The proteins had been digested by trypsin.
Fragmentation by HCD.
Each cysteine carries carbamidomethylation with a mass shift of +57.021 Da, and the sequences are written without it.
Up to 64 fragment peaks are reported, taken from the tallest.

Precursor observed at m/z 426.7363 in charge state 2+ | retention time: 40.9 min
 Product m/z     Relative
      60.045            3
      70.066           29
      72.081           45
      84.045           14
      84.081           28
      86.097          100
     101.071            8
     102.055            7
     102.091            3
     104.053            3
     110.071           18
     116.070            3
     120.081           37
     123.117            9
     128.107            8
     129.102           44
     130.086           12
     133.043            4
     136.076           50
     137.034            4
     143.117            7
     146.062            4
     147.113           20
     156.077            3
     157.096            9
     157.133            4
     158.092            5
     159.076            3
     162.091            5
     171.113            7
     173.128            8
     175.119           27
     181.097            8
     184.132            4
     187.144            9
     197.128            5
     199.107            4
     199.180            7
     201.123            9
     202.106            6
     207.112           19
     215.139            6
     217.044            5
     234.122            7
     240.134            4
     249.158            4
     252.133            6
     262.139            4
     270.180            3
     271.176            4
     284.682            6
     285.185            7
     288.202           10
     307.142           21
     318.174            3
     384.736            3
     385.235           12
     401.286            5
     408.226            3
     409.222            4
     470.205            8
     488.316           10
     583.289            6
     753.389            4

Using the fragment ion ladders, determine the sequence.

Converting the precursor at m/z 426.7363 (2+) to neutral mass gives 851.458 Da.

y ions: C-terminus first, starting mass water plus a proton (19.018):
y1 147.113: +128.095 = K
y2 307.142: +160.029 = C(+57.02)
y3 470.205: +163.063 = Y
y4 583.289: +113.084 = L/I
y6 753.389: +170.100 = a gap (could be A + V, or G + L/I, in either order)
Gap from the last y ion to MH+: 99.08 = V

b ladder as read from the N-terminus, with a proton (1.007) as the base:
b ion 157.096: +156.089 = a gap (could be R, or G + V, in either order)
b ion 270.180: +113.084 = L/I

Given the precursor mass, the b ion at 157.096 and the y ion at 753.389 break bonds that are 57.01 apart: G

The spectrum is assigned to VGILYCK, calculated mass 851.458 Da. Telling L from I takes more than these masses.

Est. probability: 99%
Ions assigned: 147.113 y1 +K, 307.142 y2 +C, 470.205 y3 +Y, 583.289 y4 +L, 753.389 y6 +GI, 157.096 b2 +VG, 270.180 b3 +I, 130.086 y1-NH3, 129.102 a2, 143.117 internal GI-CO, 171.113 internal GI, 72.081 immonium V, 84.081 immonium K-NH3, 86.097 immonium L/I, 133.043 immonium C(cam), 136.076 immonium Y